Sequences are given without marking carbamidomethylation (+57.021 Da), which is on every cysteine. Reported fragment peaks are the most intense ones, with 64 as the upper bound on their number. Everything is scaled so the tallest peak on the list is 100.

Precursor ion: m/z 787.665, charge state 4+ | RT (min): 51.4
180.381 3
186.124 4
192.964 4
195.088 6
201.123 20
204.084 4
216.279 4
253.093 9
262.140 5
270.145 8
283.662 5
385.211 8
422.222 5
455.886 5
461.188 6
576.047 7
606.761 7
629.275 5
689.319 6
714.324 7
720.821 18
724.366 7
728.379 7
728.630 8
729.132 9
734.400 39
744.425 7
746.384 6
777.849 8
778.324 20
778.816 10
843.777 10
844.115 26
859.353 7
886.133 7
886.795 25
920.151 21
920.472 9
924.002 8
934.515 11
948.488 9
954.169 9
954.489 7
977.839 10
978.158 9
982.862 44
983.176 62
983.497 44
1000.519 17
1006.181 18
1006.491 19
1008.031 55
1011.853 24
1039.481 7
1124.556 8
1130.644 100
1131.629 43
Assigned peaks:
201.123 → b2
270.145 → b3-H2O
422.222 → y4
843.777 → y26³⁺
844.115 → y26³⁺ M+1
920.151 → y28³⁺
924.002 → y19²⁺
934.515 → y10
982.862 → y30³⁺
1008.031 → y21²⁺
1011.853 → y31³⁺
1130.644 → y12
Possible identities: {"LSSTTQNNTGKPATSSANQKPVGLTGLATSSK picked at isotope +1": "likely, 80%"}
Precursor neutral mass: 3146.631 Da (M+1 peak)

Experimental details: The sample comes from Homo sapiens. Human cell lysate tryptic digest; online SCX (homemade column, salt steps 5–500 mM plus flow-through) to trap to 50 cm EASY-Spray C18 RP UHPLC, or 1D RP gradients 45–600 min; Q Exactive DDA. Experimental condition: material: cell lysate tryptic digest; method: 1D RP UHPLC-MS/MS, 240 min gradient. The proteins were cleaved with trypsin. Fragmentation technique: HCD.